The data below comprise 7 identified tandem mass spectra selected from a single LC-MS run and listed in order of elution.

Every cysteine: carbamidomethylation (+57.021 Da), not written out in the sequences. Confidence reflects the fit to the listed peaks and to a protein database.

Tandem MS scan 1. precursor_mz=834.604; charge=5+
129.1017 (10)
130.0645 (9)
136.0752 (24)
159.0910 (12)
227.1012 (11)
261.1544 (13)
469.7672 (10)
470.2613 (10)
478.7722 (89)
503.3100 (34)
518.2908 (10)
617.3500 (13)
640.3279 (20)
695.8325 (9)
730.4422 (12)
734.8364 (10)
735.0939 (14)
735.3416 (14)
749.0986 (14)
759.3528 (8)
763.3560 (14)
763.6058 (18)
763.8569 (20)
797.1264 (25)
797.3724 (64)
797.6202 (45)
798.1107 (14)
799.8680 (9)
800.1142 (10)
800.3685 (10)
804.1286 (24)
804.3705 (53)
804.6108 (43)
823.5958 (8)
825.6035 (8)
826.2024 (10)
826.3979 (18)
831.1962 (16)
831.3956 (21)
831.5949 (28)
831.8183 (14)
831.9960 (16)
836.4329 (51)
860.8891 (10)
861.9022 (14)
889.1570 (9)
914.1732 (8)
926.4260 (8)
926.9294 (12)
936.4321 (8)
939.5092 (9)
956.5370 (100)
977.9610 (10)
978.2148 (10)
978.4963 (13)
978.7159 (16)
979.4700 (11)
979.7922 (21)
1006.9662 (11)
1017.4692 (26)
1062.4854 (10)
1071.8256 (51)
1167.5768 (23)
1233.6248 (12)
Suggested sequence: RLQQQQRPEDAEDGAEGGGKRGEAGWEGGYPEIVKENK [90%]
Peak annotations:
129.1017 (10) y1-H2O+
130.0645 (9) none
136.0752 (24) immonium Y
159.0910 (12) immonium W
227.1012 (11) none
261.1544 (13) y2+
469.7672 (10) b7++
470.2613 (10) y8-NH3++
478.7722 (89) y8++
503.3100 (34) none
518.2908 (10) y4+
617.3500 (13) y5+
640.3279 (20) b10++
695.8325 (9) none
730.4422 (12) y6+
734.8364 (10) none
735.0939 (14) none
735.3416 (14) none
749.0986 (14) none
759.3528 (8) none
763.3560 (14) none
763.6058 (18) none
763.8569 (20) none
797.1264 (25) none
797.3724 (64) none
797.6202 (45) none
798.1107 (14) none
799.8680 (9) none
800.1142 (10) none
800.3685 (10) none
804.1286 (24) none
804.3705 (53) none
804.6108 (43) none
823.5958 (8) none
825.6035 (8) none
826.2024 (10) none
826.3979 (18) b14++
831.1962 (16) p-NH3^5
831.3956 (21) p-NH3^5 iso1
831.5949 (28) p-NH3^5 iso2
831.8183 (14) none
831.9960 (16) none
836.4329 (51) none
860.8891 (10) none
861.9022 (14) b15++
889.1570 (9) none
914.1732 (8) none
926.4260 (8) b16++
926.9294 (12) b16++ iso1
936.4321 (8) b26+++
939.5092 (9) y8-NH3+
956.5370 (100) y8+
977.9610 (10) none
978.2148 (10) none
978.4963 (13) none
978.7159 (16) none
979.4700 (11) b27+++
979.7922 (21) none
1006.9662 (11) none
1017.4692 (26) b29+++
1062.4854 (10) none
1071.8256 (51) b30+++
1167.5768 (23) none
1233.6248 (12) y11+

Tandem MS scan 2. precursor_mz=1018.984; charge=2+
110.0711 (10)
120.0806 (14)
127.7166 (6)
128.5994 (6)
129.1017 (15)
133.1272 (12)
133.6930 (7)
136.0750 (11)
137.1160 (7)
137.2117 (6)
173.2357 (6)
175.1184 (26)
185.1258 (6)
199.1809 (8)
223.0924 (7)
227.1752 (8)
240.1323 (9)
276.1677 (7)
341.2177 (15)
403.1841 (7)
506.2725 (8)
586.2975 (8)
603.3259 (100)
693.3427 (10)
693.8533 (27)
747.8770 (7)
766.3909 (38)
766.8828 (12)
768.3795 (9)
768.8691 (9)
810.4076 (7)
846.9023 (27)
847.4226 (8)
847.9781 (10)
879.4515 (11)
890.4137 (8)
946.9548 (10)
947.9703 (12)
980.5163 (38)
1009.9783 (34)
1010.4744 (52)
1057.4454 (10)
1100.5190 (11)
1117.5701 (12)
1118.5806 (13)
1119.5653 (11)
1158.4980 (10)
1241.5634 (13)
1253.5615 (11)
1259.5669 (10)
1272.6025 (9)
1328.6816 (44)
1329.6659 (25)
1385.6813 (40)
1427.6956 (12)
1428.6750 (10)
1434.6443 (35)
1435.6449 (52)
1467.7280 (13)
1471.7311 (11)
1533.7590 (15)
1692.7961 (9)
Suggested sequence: GSLSCFGPNHTLYPMVTR [99%]
Peak annotations:
110.0711 (10) immonium H
120.0806 (14) immonium F
127.7166 (6) none
128.5994 (6) none
129.1017 (15) none
133.1272 (12) none
133.6930 (7) none
136.0750 (11) immonium Y
137.1160 (7) none
137.2117 (6) none
173.2357 (6) none
175.1184 (26) y1+
185.1258 (6) none
199.1809 (8) none
223.0924 (7) none
227.1752 (8) none
240.1323 (9) b3-H2O+
276.1677 (7) y2+
341.2177 (15) none
403.1841 (7) none
506.2725 (8) y4+
586.2975 (8) y5-NH3+
603.3259 (100) y5+
693.3427 (10) y12++
693.8533 (27) none
747.8770 (7) none
766.3909 (38) y6+
766.8828 (12) y13++
768.3795 (9) none
768.8691 (9) none
810.4076 (7) none
846.9023 (27) y14++
847.4226 (8) none
847.9781 (10) none
879.4515 (11) none
890.4137 (8) y15++
946.9548 (10) y16++
947.9703 (12) none
980.5163 (38) y8+
1009.9783 (34) p-H2O++
1010.4744 (52) p-NH3++
1057.4454 (10) b10+
1100.5190 (11) none
1117.5701 (12) y9+
1118.5806 (13) y9+ iso1
1119.5653 (11) none
1158.4980 (10) b11+
1241.5634 (13) none
1253.5615 (11) b12-H2O+
1259.5669 (10) none
1272.6025 (9) none
1328.6816 (44) y11+
1329.6659 (25) none
1385.6813 (40) y12+
1427.6956 (12) none
1428.6750 (10) none
1434.6443 (35) b13+
1435.6449 (52) b13+ iso1
1467.7280 (13) none
1471.7311 (11) none
1533.7590 (15) none
1692.7961 (9) y14+

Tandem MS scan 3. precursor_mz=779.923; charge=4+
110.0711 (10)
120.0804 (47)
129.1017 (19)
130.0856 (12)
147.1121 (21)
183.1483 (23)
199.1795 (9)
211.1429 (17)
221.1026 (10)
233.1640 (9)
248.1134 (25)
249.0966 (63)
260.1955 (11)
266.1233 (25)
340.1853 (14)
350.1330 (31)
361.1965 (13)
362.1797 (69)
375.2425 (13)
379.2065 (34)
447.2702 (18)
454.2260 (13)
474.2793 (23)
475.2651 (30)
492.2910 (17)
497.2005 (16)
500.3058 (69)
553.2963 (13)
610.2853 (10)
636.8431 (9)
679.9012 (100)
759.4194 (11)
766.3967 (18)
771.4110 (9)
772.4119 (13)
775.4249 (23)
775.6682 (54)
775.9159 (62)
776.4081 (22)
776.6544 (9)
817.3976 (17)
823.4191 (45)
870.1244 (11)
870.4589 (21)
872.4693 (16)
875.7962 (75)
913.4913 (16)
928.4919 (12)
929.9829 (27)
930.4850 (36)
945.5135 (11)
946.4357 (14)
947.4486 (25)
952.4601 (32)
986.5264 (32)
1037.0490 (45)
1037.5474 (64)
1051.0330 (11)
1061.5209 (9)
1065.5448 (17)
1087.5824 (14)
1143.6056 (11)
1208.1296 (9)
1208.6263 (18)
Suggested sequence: QHIIPLENVTIDSIKDEGDLRNGWLIK [99%]
Peak annotations:
110.0711 (10) immonium H
120.0804 (47) none
129.1017 (19) y1-H2O+
130.0856 (12) y1-NH3+
147.1121 (21) y1+
183.1483 (23) int(IP-CO)
199.1795 (9) none
211.1429 (17) int(IP)
221.1026 (10) none
233.1640 (9) none
248.1134 (25) b2-H2O+
249.0966 (63) b2-NH3+
260.1955 (11) y2+
266.1233 (25) b2+
340.1853 (14) int(PLE)
350.1330 (31) none
361.1965 (13) b3-H2O+
362.1797 (69) b3-NH3+
375.2425 (13) none
379.2065 (34) b3+
447.2702 (18) none
454.2260 (13) int(PLEN)
474.2793 (23) b4-H2O+
475.2651 (30) b4-NH3+
492.2910 (17) b4+
497.2005 (16) none
500.3058 (69) y8++
553.2963 (13) int(PLENV)
610.2853 (10) none
636.8431 (9) none
679.9012 (100) none
759.4194 (11) none
766.3967 (18) none
771.4110 (9) none
772.4119 (13) y13++
775.4249 (23) p-H2O++++
775.6682 (54) p-NH3++++
775.9159 (62) p-NH3++++ iso1
776.4081 (22) none
776.6544 (9) none
817.3976 (17) none
823.4191 (45) none
870.1244 (11) none
870.4589 (21) none
872.4693 (16) y15++
875.7962 (75) y23+++
913.4913 (16) y24+++
928.4919 (12) b8-NH3+
929.9829 (27) y16++
930.4850 (36) y16++ iso1
945.5135 (11) b8+
946.4357 (14) none
947.4486 (25) none
952.4601 (32) none
986.5264 (32) y17++
1037.0490 (45) y18++
1037.5474 (64) y18++ iso1
1051.0330 (11) none
1061.5209 (9) none
1065.5448 (17) none
1087.5824 (14) none
1143.6056 (11) y20++
1208.1296 (9) y21++
1208.6263 (18) y21++ iso1

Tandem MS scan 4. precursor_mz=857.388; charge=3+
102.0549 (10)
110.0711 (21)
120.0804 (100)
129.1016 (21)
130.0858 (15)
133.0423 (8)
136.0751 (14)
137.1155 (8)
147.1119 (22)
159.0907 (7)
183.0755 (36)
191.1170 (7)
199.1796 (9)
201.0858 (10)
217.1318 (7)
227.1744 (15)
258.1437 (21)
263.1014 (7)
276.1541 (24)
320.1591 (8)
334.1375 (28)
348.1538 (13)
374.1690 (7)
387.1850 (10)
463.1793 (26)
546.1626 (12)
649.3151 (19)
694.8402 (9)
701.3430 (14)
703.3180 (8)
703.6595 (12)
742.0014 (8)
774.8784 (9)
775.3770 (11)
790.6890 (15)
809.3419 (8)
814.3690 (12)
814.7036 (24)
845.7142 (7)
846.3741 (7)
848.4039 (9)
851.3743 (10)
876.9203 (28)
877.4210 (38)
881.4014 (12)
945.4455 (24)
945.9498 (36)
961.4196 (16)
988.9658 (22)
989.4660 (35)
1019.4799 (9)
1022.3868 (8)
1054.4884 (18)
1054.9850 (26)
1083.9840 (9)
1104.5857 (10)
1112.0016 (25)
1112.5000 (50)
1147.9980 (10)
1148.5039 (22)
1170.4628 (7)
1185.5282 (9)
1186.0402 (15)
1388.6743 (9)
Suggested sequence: [Acetyl]-SAFDMSHGFFPREPICPFEEK [99%]
Peak annotations:
102.0549 (10) a1+
110.0711 (21) immonium H
120.0804 (100) immonium F
129.1016 (21) y1-H2O+
130.0858 (15) y1-NH3+
133.0423 (8) immonium C(cam)
136.0751 (14) none
137.1155 (8) none
147.1119 (22) y1+
159.0907 (7) none
183.0755 (36) b2-H2O+
191.1170 (7) none
199.1796 (9) none
201.0858 (10) b2+
217.1318 (7) none
227.1744 (15) none
258.1437 (21) y2-H2O+
263.1014 (7) int(FD)
276.1541 (24) y2+
320.1591 (8) a3+
334.1375 (28) int(AFD)
348.1538 (13) b3+
374.1690 (7) int(PFE)
387.1850 (10) y3-H2O+
463.1793 (26) b4+
546.1626 (12) none
649.3151 (19) y5+
694.8402 (9) none
701.3430 (14) y11++
703.3180 (8) none
703.6595 (12) none
742.0014 (8) none
774.8784 (9) y12++
775.3770 (11) y12++ iso1
790.6890 (15) y19+++
809.3419 (8) y6+
814.3690 (12) y20+++
814.7036 (24) y20+++ iso1
845.7142 (7) none
846.3741 (7) none
848.4039 (9) y13++
851.3743 (10) p-H2O+++
876.9203 (28) y14++
877.4210 (38) y14++ iso1
881.4014 (12) b15++
945.4455 (24) y15++
945.9498 (36) y15++ iso1
961.4196 (16) b16++
988.9658 (22) y16++
989.4660 (35) y16++ iso1
1019.4799 (9) y8+
1022.3868 (8) b9+
1054.4884 (18) y17++
1054.9850 (26) y17++ iso1
1083.9840 (9) none
1104.5857 (10) none
1112.0016 (25) y18++
1112.5000 (50) y18++ iso1
1147.9980 (10) b19++
1148.5039 (22) b19++ iso1
1170.4628 (7) none
1185.5282 (9) y19++
1186.0402 (15) y19++ iso1
1388.6743 (9) none

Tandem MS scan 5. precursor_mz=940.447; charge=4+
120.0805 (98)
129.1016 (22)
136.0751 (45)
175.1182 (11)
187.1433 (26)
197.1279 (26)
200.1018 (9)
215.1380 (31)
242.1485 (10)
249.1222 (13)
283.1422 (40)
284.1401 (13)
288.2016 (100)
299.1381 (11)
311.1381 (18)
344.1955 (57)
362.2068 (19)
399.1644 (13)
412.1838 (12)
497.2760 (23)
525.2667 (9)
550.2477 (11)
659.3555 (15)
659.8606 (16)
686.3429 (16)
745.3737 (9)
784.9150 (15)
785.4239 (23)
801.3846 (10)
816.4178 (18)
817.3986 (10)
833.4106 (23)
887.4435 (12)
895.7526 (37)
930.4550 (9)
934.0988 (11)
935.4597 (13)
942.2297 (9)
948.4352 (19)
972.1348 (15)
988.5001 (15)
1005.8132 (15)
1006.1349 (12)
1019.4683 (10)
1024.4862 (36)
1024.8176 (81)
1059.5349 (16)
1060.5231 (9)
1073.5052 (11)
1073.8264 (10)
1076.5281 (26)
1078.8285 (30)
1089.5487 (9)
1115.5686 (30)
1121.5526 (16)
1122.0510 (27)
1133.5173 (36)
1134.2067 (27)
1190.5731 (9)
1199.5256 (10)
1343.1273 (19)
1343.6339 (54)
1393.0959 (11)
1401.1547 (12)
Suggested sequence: LTFYYGTIDPWCPKEYYEDIKKDFPEGDIR [99%]
Peak annotations:
120.0805 (98) immonium F
129.1016 (22) none
136.0751 (45) immonium Y
175.1182 (11) y1+
187.1433 (26) a2+
197.1279 (26) b2-H2O+
200.1018 (9) none
215.1380 (31) b2+
242.1485 (10) none
249.1222 (13) int(TF)
283.1422 (40) int(FY-CO)
284.1401 (13) int(PW)
288.2016 (100) y2+
299.1381 (11) none
311.1381 (18) int(FY)
344.1955 (57) b3-H2O+
362.2068 (19) b3+
399.1644 (13) int(DPW)
412.1838 (12) int(TFY)
497.2760 (23) a4+
525.2667 (9) b4+
550.2477 (11) none
659.3555 (15) y11++
659.8606 (16) y11++ iso1
686.3429 (16) y6+
745.3737 (9) none
784.9150 (15) none
785.4239 (23) none
801.3846 (10) y19+++
816.4178 (18) none
817.3986 (10) none
833.4106 (23) y7+
887.4435 (12) none
895.7526 (37) y21+++
930.4550 (9) none
934.0988 (11) y22+++
935.4597 (13) y15-H2O++
942.2297 (9) none
948.4352 (19) y8+
972.1348 (15) none
988.5001 (15) none
1005.8132 (15) none
1006.1349 (12) none
1019.4683 (10) none
1024.4862 (36) y25+++
1024.8176 (81) y25+++ iso1
1059.5349 (16) none
1060.5231 (9) none
1073.5052 (11) none
1073.8264 (10) none
1076.5281 (26) y9+
1078.8285 (30) y26+++
1089.5487 (9) none
1115.5686 (30) none
1121.5526 (16) y18++
1122.0510 (27) y18++ iso1
1133.5173 (36) none
1134.2067 (27) none
1190.5731 (9) none
1199.5256 (10) none
1343.1273 (19) y21++
1343.6339 (54) y21++ iso1
1393.0959 (11) none
1401.1547 (12) none

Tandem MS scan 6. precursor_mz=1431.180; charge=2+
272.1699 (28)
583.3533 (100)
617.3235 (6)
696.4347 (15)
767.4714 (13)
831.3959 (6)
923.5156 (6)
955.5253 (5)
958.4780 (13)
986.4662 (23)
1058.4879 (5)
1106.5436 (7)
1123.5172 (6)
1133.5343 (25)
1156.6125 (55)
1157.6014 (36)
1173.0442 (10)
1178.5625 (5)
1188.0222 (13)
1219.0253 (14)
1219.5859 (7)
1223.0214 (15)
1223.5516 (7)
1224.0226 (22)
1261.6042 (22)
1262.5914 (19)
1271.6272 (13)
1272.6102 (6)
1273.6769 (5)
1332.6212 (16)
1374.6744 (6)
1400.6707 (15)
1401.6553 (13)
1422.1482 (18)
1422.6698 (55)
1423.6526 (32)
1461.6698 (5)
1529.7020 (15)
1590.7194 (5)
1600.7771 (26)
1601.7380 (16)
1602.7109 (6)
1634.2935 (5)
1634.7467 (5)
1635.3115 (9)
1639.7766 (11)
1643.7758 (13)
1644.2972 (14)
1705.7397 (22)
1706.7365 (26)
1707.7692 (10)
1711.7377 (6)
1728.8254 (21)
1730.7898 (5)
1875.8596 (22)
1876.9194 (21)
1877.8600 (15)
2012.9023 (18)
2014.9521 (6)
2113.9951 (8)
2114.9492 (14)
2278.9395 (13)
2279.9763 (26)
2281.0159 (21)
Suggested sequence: VGLFAEMTHFQAEEDGGSGMALPTLPR [99%]
Peak annotations:
272.1699 (28) y2+
583.3533 (100) y5+
617.3235 (6) b6+
696.4347 (15) y6+
767.4714 (13) y7+
831.3959 (6) b8-H2O+
923.5156 (6) none
955.5253 (5) y9+
958.4780 (13) a9+
986.4662 (23) b9+
1058.4879 (5) none
1106.5436 (7) none
1123.5172 (6) none
1133.5343 (25) b10+
1156.6125 (55) y12+
1157.6014 (36) none
1173.0442 (10) none
1178.5625 (5) none
1188.0222 (13) none
1219.0253 (14) none
1219.5859 (7) none
1223.0214 (15) none
1223.5516 (7) none
1224.0226 (22) none
1261.6042 (22) b11+
1262.5914 (19) none
1271.6272 (13) y13+
1272.6102 (6) none
1273.6769 (5) none
1332.6212 (16) b12+
1374.6744 (6) none
1400.6707 (15) y14+
1401.6553 (13) none
1422.1482 (18) p-H2O++
1422.6698 (55) p-NH3++
1423.6526 (32) none
1461.6698 (5) b13+
1529.7020 (15) y15+
1590.7194 (5) b14+
1600.7771 (26) y16+
1601.7380 (16) none
1602.7109 (6) none
1634.2935 (5) none
1634.7467 (5) none
1635.3115 (9) none
1639.7766 (11) none
1643.7758 (13) none
1644.2972 (14) none
1705.7397 (22) b15+
1706.7365 (26) b15+ iso1
1707.7692 (10) none
1711.7377 (6) none
1728.8254 (21) y17+
1730.7898 (5) none
1875.8596 (22) y18+
1876.9194 (21) none
1877.8600 (15) none
2012.9023 (18) y19+
2014.9521 (6) none
2113.9951 (8) y20+
2114.9492 (14) none
2278.9395 (13) none
2279.9763 (26) none
2281.0159 (21) none

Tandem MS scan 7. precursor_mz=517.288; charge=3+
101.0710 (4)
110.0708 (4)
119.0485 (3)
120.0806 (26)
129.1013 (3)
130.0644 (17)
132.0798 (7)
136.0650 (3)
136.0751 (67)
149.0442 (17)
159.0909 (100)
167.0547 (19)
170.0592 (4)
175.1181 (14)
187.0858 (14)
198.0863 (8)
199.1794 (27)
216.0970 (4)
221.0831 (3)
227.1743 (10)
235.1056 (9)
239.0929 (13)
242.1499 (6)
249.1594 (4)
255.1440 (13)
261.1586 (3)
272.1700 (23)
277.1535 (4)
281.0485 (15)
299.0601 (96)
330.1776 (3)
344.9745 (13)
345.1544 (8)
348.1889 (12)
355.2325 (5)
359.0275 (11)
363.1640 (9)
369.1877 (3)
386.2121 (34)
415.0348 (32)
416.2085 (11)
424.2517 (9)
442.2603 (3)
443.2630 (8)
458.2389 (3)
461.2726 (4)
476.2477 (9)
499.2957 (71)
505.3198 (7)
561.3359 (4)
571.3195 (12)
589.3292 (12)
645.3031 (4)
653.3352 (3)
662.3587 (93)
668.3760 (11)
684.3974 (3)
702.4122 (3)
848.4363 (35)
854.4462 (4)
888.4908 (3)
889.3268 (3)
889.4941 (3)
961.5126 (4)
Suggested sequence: IIQSFLWYLNPR [99%]
Peak annotations:
101.0710 (4) immonium Q
110.0708 (4) none
119.0485 (3) none
120.0806 (26) immonium F
129.1013 (3) none
130.0644 (17) none
132.0798 (7) none
136.0650 (3) none
136.0751 (67) immonium Y
149.0442 (17) none
159.0909 (100) immonium W
167.0547 (19) none
170.0592 (4) none
175.1181 (14) y1+
187.0858 (14) none
198.0863 (8) int(QS-H2O)
199.1794 (27) a2+
216.0970 (4) int(QS)
221.0831 (3) none
227.1743 (10) b2+
235.1056 (9) int(SF)
239.0929 (13) none
242.1499 (6) int(IQ)
249.1594 (4) int(YL-CO)
255.1440 (13) y2-NH3+
261.1586 (3) int(FL)
272.1700 (23) y2+
277.1535 (4) int(YL)
281.0485 (15) none
299.0601 (96) none
330.1776 (3) int(SFL-H2O)
344.9745 (13) none
345.1544 (8) int(QSF-H2O)
348.1889 (12) int(SFL)
355.2325 (5) b3+
359.0275 (11) none
363.1640 (9) int(QSF)
369.1877 (3) y3-NH3+
386.2121 (34) y3+
415.0348 (32) none
416.2085 (11) y6-NH3++
424.2517 (9) b4-H2O+
442.2603 (3) b4+
443.2630 (8) none
458.2389 (3) none
461.2726 (4) none
476.2477 (9) int(IQSF)
499.2957 (71) y4+
505.3198 (7) none
561.3359 (4) a5+
571.3195 (12) b5-H2O+
589.3292 (12) b5+
645.3031 (4) none
653.3352 (3) y10-H2O++
662.3587 (93) y5+
668.3760 (11) none
684.3974 (3) b6-H2O+
702.4122 (3) b6+
848.4363 (35) y6+
854.4462 (4) none
888.4908 (3) b7+
889.3268 (3) none
889.4941 (3) b7+ iso1
961.5126 (4) y7+

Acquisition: The sample was sourced from Homo sapiens. Conditions of this sample: extract: whole proteome; method: triplex SILAC (light/medium/heavy), basic reversed-phase fractionation, Q Exactive; silac mix: light lenalidomide 1 uM, medium lenalidomide 10 uM, heavy DMSO; fraction: 18. Digestion was done with trypsin. Ion dissociation was performed by HCD.